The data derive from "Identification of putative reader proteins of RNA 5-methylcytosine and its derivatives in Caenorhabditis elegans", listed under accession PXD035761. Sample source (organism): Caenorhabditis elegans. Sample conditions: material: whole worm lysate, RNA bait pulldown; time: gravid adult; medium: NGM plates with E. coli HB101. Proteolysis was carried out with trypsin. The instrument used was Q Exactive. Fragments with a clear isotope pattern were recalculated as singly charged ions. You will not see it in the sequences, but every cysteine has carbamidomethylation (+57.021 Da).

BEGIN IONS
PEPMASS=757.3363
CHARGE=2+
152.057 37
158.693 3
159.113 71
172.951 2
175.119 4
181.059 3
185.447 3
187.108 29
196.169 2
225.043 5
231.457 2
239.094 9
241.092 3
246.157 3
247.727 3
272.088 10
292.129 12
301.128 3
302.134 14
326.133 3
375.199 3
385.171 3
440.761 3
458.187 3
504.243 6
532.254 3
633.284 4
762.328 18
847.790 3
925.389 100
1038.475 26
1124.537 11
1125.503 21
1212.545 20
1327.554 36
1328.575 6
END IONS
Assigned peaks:
y1: 175.119
y2: 246.157
y3: 375.199
y4: 504.243
y5: 633.284
y6: 762.328
y7: 925.389
y8: 1038.475
y9: 1125.503
y10: 1212.545
y11: 1327.554
b2: 187.108
b3: 302.134
b5-H2O: 458.187
a2: 159.113
Putative peptide: SVDSSIYEEEEAR
Estimated confidence: near certain
Could also be: none close
PTMs: none; Chemical formula: C62H96N16O28; Monoisotopic mass: 1512.6580 Da; Precursor mass error: +0.0 ppm; Explained intensity: 74%; Taxon: Caenorhabditis elegans; Precursor neutral mass: 1512.658 Da; Residues the ladder does not order: S1-V2